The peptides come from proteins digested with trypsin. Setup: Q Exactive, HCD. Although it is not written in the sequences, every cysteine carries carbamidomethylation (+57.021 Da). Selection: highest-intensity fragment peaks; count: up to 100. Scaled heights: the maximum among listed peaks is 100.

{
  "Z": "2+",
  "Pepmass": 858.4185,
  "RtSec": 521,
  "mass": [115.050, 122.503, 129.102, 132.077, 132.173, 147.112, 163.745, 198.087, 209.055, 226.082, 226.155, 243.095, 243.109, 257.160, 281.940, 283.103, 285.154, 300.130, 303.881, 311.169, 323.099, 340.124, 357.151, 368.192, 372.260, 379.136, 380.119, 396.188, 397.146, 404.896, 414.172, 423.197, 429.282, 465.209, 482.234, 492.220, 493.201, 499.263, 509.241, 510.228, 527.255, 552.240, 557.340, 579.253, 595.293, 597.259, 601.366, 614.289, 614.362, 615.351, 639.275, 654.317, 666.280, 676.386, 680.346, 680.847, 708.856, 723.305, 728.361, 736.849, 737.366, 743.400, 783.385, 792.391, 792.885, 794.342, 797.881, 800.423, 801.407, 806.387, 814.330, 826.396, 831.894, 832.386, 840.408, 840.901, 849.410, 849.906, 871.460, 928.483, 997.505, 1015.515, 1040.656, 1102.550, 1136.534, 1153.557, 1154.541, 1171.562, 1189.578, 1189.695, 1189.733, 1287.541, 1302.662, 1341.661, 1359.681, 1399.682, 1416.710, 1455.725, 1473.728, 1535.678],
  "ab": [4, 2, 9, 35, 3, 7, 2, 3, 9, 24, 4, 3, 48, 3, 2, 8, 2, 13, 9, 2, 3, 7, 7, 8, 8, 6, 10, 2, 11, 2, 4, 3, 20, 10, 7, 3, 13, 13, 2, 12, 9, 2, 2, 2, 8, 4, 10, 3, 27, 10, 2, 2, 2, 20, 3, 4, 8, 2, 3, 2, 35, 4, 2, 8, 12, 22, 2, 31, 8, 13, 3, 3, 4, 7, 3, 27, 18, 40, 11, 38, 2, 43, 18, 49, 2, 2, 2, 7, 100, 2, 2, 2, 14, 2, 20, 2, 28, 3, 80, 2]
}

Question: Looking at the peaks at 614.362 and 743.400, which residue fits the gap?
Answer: A difference of 129.038 is observed; it matches glutamate (E), residue mass 129.043.

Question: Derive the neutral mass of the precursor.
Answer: 1714.822 Da, which is the difference m/z − 1.00728 multiplied by 2.

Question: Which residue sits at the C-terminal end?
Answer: K (lysine).

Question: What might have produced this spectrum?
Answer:
1) NQGGGLSSSGAGEGQGPKK - near certain

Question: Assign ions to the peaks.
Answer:
  147.112 y1
  372.260 y3
  429.282 y4
  557.340 y5
  614.362 y6
  743.400 y7
  800.423 y8
  871.460 y9
  928.483 y10
  1015.515 y11
  1102.550 y12
  1189.578 y13
  595.293 y13^2
  1302.662 y14
  1359.681 y15
  680.346 y15^2
  1416.710 y16
  708.856 y16^2
  1473.728 y17
  737.366 y17^2
  243.109 b2
  300.130 b3
  357.151 b4
  414.172 b5
  527.255 b6
  614.289 b7
  129.102 y1-H2O
  997.505 y11-H2O
  1171.562 y13-H2O
  1341.661 y15-H2O
  1399.682 y16-NH3
  1455.725 y17-H2O
  728.361 y17-H2O^2
  792.391 y18-H2O^2
  792.885 y18-NH3^2
  226.082 b2-NH3
  283.103 b3-NH3
  340.124 b4-NH3
  397.146 b5-NH3
  509.241 b6-H2O
  510.228 b6-NH3
  597.259 b7-NH3
  499.263 a6
  849.410 prec-H2O^2
  849.906 prec-NH3^2
  115.050 internal GG
  226.155 internal PK
  285.154 internal GGGL
  680.847 y15^2 13C

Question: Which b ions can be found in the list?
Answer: b2, b3, b4, b5, b6 and b7.

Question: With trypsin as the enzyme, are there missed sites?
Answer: The number of missed sites is 1: after K18.

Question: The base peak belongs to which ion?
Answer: The peak at m/z 1189.578 is the ion y13, which here means the last 13 residues (SSSGAGEGQGPKK), charge 1+.

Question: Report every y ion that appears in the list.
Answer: y1, y3, y4, y5, y6, y7, y8, y9, y10, y11, y12, y13, y14, y15, y16 and y17.